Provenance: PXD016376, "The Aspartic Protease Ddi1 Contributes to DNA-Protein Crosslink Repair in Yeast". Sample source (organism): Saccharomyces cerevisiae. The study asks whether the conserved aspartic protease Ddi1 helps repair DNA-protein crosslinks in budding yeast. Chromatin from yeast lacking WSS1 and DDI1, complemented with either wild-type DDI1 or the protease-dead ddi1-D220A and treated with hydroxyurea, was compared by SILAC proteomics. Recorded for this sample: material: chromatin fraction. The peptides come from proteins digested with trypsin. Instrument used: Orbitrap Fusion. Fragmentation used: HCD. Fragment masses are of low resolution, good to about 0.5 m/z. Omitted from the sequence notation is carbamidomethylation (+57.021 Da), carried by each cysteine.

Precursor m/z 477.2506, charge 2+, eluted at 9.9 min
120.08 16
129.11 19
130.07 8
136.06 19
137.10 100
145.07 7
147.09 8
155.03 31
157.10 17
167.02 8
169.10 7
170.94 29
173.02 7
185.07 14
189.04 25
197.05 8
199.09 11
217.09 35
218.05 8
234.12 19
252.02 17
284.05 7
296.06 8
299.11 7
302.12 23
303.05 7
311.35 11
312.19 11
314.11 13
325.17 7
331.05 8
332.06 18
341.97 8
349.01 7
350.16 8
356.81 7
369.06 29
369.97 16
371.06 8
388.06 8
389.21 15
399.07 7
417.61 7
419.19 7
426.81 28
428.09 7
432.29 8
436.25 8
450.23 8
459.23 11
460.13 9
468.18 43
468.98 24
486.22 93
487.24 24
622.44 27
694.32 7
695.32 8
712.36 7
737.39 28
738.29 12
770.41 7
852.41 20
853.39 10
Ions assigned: 155.03 (y1 +K(+8.01)), 302.12 (y2 +F), 389.21 (y3 +S), 486.22 (y4 +P), 622.44 (y5 +K(+8.01)), 737.39 (y6 +D), 852.41 (y7 +D), 426.81 (y7^2+), 217.09 (b2 +TD), 332.06 (b3 +D), 137.10 (y1-H2O), 199.09 (b2-H2O), 314.11 (b3-H2O), 450.23 (b4-H2O), 189.04 (a2), 120.08 (immonium F), 487.24 (y4 M+1), 738.29 (y6 M+1), 853.39 (y7 M+1)
Hits:
  TDDK(+8.01)PSFK(+8.01) (0.99)
Modified residues: a heavy SILAC label on K4 and a heavy SILAC label on K8 | Molecular formula: C29[13C]12H64N6[15N]4O15 | Calculated mass: 952.4837 Da | Precursor error: +3.1 ppm | Intensity explained: 51% | Species: Saccharomyces cerevisiae | Precursor neutral mass: 952.487 Da